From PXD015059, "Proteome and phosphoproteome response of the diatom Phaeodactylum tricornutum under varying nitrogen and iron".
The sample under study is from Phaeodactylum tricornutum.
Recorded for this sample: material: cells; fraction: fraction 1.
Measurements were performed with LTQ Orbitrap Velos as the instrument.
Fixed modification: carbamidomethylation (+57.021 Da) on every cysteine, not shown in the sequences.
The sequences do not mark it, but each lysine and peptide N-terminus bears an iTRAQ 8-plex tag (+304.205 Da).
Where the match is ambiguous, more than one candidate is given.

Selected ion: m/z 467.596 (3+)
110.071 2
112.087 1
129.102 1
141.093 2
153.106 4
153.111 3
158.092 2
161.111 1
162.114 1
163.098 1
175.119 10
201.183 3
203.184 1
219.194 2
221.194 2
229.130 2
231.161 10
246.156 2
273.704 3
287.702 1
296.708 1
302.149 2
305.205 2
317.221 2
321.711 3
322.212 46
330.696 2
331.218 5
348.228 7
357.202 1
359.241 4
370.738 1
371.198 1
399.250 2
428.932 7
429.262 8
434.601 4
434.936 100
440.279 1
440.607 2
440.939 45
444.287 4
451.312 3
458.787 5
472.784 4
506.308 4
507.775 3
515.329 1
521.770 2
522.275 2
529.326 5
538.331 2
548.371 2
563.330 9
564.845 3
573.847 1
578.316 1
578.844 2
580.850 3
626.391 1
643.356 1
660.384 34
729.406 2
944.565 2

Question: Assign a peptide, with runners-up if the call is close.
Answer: RLS[Phospho]PGFLAR
How sure: secure
Alternative assignments: n/a

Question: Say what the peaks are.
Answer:
| m/z | ion |
|---|---|
| 112.087 | immonium R-NH3 |
| 158.092 | y1-NH3 |
| 175.119 | y1 |
| 229.130 | y2-NH3 |
| 231.161 | b1(2+) |
| 246.156 | y2 |
| 287.702 | b2(2+) |
| 302.149 | int(PGF) |
| 322.212 | b3-H3PO4(2+) |
| 330.696 | y6(2+) |
| 359.241 | y3 |
| 370.738 | b4-H3PO4(2+) |
| 371.198 | b3(2+) |
| 399.250 | b5-H3PO4(2+) |
| 434.936 | precursor-H3PO4(3+) |
| 472.784 | b6-H3PO4(2+) |
| 506.308 | y4 |
| 521.770 | b6(2+) |
| 522.275 | b6(2+) isotope |
| 529.326 | b7-H3PO4(2+) |
| 563.330 | y5 |
| 564.845 | b8-H3PO4(2+) |
| 578.316 | b7(2+) |
| 643.356 | y6-NH3 |
| 660.384 | y6 |
| 729.406 | y7-H3PO4 |
| 944.565 | b6-H3PO4 |

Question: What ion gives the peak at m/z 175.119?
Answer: The ion at m/z 175.119 is y1, corresponding to the last residue (R), charge 1+.